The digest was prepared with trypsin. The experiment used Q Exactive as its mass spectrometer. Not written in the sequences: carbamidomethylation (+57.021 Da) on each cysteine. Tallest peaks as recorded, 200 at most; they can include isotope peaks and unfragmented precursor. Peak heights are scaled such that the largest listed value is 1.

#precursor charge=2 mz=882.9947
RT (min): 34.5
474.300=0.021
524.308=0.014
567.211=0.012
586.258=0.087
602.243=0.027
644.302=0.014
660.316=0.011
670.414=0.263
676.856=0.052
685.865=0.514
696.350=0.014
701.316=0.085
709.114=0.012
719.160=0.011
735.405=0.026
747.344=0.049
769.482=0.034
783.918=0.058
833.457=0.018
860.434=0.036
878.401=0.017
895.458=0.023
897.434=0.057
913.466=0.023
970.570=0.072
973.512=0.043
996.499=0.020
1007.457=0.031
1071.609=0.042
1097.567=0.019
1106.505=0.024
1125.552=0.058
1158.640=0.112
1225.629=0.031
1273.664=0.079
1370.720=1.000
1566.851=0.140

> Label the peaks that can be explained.
474.300: y4; 670.414: y6; 769.482: y7; 970.570: y9; 1071.609: y10; 1158.640: y11; 1273.664: y12; 1370.720: y13; 685.865: y13^2; 735.405: y14^2; 1566.851: y15; 783.918: y15^2; 833.457: y16^2; 996.499: b10; 676.856: y13-H2O^2; 524.308: int PVVEV; 602.243: int PDSTSN

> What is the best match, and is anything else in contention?
* VVPVPDSTSNVPVVEVK	confident, 99%